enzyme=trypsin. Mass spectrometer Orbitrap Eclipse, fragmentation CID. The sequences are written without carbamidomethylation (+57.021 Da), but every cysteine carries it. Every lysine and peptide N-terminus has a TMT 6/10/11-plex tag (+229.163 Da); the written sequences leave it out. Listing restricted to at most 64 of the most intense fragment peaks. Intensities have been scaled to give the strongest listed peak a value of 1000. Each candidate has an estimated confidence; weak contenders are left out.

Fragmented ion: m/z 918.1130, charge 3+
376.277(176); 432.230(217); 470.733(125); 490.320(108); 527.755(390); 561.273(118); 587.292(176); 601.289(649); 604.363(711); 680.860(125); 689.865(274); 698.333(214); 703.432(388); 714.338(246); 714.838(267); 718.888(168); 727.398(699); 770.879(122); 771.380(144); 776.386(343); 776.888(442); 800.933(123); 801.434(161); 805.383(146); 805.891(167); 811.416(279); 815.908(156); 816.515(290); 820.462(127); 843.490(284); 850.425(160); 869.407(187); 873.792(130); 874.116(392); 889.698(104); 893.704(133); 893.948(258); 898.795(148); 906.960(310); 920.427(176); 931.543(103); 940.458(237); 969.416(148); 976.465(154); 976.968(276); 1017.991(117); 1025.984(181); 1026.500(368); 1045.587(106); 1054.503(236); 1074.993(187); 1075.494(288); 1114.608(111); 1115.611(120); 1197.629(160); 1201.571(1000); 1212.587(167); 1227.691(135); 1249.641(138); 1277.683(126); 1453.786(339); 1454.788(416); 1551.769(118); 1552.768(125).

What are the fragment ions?
376.277: y1; 432.230: b2; 470.733: b6^2; 490.320: y2; 527.755: b7^2; 561.273: b3; 601.289: b8^2; 604.363: y3; 698.333: b4; 703.432: y4; 714.338: b10^2; 714.838: b10^2 iso1; 727.398: y11-98^2; 770.879: b11^2; 771.380: b11^2 iso1; 776.386: y11^2; 776.888: y11^2 iso1; 800.933: y12-98^2; 801.434: y12-98^2 iso1; 805.383: b12-98^2; 805.891: b12-98^2 iso1; 811.416: b5; 816.515: y5; 931.543: y6; 940.458: b6; 976.465: b15-98^2; 976.968: b15-98^2 iso1; 1045.587: y7; 1054.503: b7; 1074.993: b16^2; 1075.494: b16^2 iso1; 1114.608: y8-98; 1115.611: y8-98 iso1; 1201.571: b8; 1212.587: y8; 1227.691: y9-98; 1453.786: y11-98; 1454.788: y11-98 iso1; 1551.769: y11; 1552.768: y11 iso1

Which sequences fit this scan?
SDEHIENFPELS[Phospho]NDLVNNK - 0.99

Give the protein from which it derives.
HCNGP-like protein (PF3D7_0502100, Q8I479), residues 29 to 47.

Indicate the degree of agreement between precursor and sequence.
The computed m/z is 918.1126; the error is therefore +0.5 ppm.

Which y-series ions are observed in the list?
y1, y2, y3, y4, y5, y6, y7, y8 and y11.